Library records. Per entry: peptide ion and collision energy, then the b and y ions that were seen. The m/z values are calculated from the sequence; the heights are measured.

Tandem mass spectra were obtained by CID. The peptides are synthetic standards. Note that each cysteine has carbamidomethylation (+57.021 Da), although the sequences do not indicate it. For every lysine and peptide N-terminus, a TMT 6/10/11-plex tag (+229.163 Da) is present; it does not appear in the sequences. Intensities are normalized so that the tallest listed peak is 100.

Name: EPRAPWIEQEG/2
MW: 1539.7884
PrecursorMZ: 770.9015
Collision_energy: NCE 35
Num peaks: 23
333.140 3 y3
359.213 36 b1
390.732 1 b5(2+)
456.266 2 b2
462.183 1 y4
483.772 11 b6(2+)
540.314 20 b7(2+)
543.272 1 y9(2+)
575.267 3 y5
591.799 5 y10(2+)
604.835 82 b8(2+)
612.367 15 b3
668.864 100 b9(2+)
683.404 13 b4
733.385 76 b10(2+)
858.399 9 y7
929.436 6 y8
966.536 8 b6
1079.620 20 b7
1085.537 2 y9
1182.590 79 y10
1208.662 17 b8
1336.721 2 b9

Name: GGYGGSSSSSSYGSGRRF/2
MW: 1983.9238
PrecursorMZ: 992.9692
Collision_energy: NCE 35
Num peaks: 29
322.187 1 y2
344.213 1 b2
507.276 3 b3
564.298 4 b4
621.319 3 b5
639.297 2 y12(2+)
679.363 1 y6
708.351 4 b6
795.383 4 b7
821.366 1 y16(2+)
832.379 7 b16(2+)
842.427 5 y7
849.877 4 y17(2+)
882.415 5 b8
910.430 100 b17(2+)
929.459 2 y8
969.448 35 b9
1016.491 1 y9
1056.479 3 b10
1103.523 1 y10
1143.512 3 b11
1190.555 1 y11
1277.587 1 y12
1306.575 4 b12
1363.596 3 b13
1364.619 2 y13
1450.628 2 b14
1507.650 2 b15
1663.751 5 b16

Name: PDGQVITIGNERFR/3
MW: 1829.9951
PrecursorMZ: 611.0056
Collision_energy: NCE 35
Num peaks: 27
175.119 2 y1
239.648 12 y3(2+)
304.169 2 y4(2+)
322.187 5 y2
389.701 3 y6(2+)
442.250 25 b2
446.243 5 y7(2+)
478.288 4 y3
496.767 7 y8(2+)
499.271 4 b3
553.309 5 y9(2+)
602.844 3 y10(2+)
627.330 30 b4
695.383 100 y12(2+)
721.374 3 y5
726.398 43 b5
752.897 6 y13(2+)
755.415 20 b12(2+)
778.395 12 y6
828.949 19 b13(2+)
839.482 24 b6
891.480 4 y7
940.530 8 b7
992.527 6 y8
1053.614 2 b8
1105.611 1 y9
1353.721 4 b11

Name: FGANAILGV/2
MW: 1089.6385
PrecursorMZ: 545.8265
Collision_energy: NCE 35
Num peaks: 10
175.108 7 y2
288.192 44 y3
377.239 7 b1
401.276 11 y4
472.313 11 y5
505.297 4 b3
690.377 7 b5
803.461 100 b6
916.545 26 b7
973.567 7 b8

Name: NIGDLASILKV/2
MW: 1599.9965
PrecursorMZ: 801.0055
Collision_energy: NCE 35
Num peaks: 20
344.213 18 b1
430.294 3 y6(2+)
457.297 12 b2
475.344 17 y2
486.836 3 y7(2+)
514.319 6 b3
588.428 21 y3
629.346 83 b4
701.512 10 y4
742.430 100 b5
788.544 18 y5
813.467 14 b6
859.581 19 y6
900.499 11 b7
972.665 65 y7
1013.583 8 b8
1087.692 5 y8
1126.667 14 b9
1144.714 28 y9
1257.798 10 y10

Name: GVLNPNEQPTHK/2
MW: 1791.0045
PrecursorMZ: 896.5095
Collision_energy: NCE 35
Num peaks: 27
287.192 9 b1
376.276 25 y1
386.260 26 b2
499.344 30 b3
513.335 20 y2
590.320 7 y8(2+)
613.387 98 b4
614.382 31 y3
647.341 5 y9(2+)
703.883 3 y10(2+)
708.875 2 b11(2+)
710.440 9 b5
711.435 85 y4
753.417 3 y11(2+)
824.483 12 b6
839.494 13 y5
953.525 40 b7
968.536 8 y6
1081.584 59 b8
1082.579 28 y7
1178.637 7 b9
1179.632 100 y8
1279.684 12 b10
1293.675 29 y9
1406.759 15 y10
1416.743 17 b11
1505.827 2 y11